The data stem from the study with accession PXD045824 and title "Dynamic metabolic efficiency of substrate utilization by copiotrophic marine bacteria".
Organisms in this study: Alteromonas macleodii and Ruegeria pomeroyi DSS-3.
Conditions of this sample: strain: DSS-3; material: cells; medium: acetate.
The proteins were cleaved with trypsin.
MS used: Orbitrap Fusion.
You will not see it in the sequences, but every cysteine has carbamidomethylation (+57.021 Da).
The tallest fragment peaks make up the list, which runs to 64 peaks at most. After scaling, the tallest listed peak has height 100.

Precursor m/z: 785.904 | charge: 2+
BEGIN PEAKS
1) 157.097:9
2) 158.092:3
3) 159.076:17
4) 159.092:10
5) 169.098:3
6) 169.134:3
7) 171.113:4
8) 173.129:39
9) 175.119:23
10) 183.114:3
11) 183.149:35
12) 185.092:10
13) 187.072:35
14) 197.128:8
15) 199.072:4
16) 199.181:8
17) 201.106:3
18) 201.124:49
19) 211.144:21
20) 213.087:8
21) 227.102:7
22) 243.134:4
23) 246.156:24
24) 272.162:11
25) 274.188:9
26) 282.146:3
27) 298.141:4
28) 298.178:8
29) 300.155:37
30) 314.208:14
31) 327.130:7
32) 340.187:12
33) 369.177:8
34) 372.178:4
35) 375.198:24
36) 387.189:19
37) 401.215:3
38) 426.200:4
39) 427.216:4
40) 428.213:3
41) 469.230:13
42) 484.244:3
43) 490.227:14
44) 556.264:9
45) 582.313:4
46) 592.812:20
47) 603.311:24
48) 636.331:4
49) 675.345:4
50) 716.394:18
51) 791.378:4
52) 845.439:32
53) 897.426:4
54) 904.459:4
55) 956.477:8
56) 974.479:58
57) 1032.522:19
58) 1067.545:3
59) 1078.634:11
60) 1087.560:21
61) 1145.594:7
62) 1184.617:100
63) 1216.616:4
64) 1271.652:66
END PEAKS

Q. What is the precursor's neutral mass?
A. M = (m/z − 1.00728) × 2 = 1569.793 Da.

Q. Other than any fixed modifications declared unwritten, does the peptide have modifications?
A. The answer is no.

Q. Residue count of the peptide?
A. A total of 14 residues.

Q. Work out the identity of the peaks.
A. 157.097: int. SP-CO | 158.092: y1-NH3 | 159.076: a2 | 173.129: int. IS-CO | 175.119: y1 | 183.114: int. IS-H2O | 183.149: int. PI-CO | 185.092: int. SP | 187.072: b2 | 201.124: int. IS | 211.144: int. PI | 243.134: int. IE | 246.156: y2 | 272.162: a3 | 282.146: b3-H2O | 298.178: int. ISP | 300.155: b3 | 340.187: int. PIE | 369.177: b4-H2O | 372.178: int. IEE | 375.198: y3 | 387.189: b4 | 427.216: int. SPIE | 469.230: int. PIEE | 484.244: b5 | 490.227: y4 | 582.313: int. PIEEI | 592.812: y10 2+ | 603.311: y5 | 636.331: y11 2+ | 716.394: y6 | 845.439: y7 | 956.477: y8-H2O | 974.479: y8 | 1087.560: y9 | 1184.617: y10 | 1271.652: y11

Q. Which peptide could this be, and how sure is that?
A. DAISPIEEIIDEAR
Probability: 99%

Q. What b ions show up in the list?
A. b2, b3, b4 and b5.

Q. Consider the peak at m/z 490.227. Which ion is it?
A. Assignment for m/z 490.227: y4, i.e. the last 4 residues (DEAR), charge 1+.

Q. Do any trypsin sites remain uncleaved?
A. Zero.

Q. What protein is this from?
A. 3,4-dihydroxy-2-butanone 4-phosphate synthase (ribB, Q5LSK6, Ruegeria pomeroyi), residues 15 to 28.